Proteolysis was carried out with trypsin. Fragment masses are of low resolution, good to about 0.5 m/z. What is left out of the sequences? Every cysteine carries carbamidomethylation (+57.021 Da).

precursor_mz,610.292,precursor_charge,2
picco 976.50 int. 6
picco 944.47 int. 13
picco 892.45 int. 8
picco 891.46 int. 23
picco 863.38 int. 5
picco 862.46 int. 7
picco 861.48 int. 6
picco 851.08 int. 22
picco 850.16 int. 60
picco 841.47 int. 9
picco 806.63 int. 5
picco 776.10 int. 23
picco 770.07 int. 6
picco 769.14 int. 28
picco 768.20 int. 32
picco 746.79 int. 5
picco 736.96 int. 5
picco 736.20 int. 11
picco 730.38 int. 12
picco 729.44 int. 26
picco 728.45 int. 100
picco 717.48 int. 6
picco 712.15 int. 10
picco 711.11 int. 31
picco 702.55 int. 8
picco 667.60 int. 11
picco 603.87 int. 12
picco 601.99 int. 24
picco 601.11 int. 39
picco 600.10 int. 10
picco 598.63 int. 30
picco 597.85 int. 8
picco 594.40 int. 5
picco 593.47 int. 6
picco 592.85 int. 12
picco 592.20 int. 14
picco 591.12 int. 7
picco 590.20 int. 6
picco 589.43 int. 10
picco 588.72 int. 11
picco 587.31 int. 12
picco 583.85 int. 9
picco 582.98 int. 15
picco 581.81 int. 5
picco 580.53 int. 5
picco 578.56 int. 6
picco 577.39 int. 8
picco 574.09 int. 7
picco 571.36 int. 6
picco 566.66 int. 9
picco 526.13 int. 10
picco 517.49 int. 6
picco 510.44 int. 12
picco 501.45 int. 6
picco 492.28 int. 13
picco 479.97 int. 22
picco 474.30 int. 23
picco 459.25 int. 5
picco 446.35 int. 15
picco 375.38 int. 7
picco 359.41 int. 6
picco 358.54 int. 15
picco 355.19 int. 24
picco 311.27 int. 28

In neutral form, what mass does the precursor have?
1218.569 Da [(m/z − 1.00728) × 2].

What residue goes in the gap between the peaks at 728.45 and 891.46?
The spacing of 163.01 matches tyrosine (Y), whose residue mass is 163.06.

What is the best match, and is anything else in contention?
* EAQYPCINPK | 0.99

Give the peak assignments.
728.45: y6, 891.46: y7, 446.35: y7++, 510.44: y8++, 492.28: b4, 589.43: b5, 862.46: b7, 976.50: b8, 311.27: b3-H2O, 474.30: b4-H2O, 571.36: b5-H2O, 601.11: parent-H2O++, 729.44: y6 isotope, 863.38: b7 isotope, 892.45: y7 isotope

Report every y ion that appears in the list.
y6, y7 and y8.

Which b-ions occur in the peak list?
b4, b5, b7 and b8.